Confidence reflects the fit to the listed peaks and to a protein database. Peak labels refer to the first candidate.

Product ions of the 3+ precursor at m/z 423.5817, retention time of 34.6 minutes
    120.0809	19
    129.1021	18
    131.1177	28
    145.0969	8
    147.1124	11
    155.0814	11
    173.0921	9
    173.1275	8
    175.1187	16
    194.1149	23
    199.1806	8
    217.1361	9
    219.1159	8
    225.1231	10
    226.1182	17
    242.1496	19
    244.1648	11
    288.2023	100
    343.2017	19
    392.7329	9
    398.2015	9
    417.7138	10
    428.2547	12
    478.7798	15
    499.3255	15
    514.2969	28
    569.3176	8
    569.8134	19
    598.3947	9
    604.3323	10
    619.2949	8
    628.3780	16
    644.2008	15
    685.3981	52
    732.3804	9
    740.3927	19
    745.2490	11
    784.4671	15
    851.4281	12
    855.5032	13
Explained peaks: 145.0969 [internal AT-28] | 155.0814 [internal GP] | 173.0921 [internal AT] | 175.1187 [y1] | 225.1231 [b2-17] | 242.1496 [b2] | 288.2023 [y2] | 343.2017 [y6^2] | 392.7329 [y7^2] | 398.2015 [internal GPKD] | 428.2547 [y8^2] | 478.7798 [y9^2] | 514.2969 [y10^2] | 569.3176 [y11-18^2] | 569.8134 [y11-17^2] | 628.3780 [y5] | 685.3981 [y6] | 784.4671 [y7] | 855.5032 [y8]
Likeliest peptide: LQATAVGPKDLR (99%)
Mods: none; Chemical formula: C55H97N17O17; Theoretical neutral mass: 1267.7248 Da; Cleavages seen: 8 of 11; Protein: Amyloid beta precursor protein binding family B member 1 (APBB1, O00213); Protein positions: 40-51; Protein's organism: Homo sapiens; Order not shown by the fragments: L1-Q2, P8-D10

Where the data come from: The specimen is from Homo sapiens. The protease used was trypsin. The fragmentation method was HCD.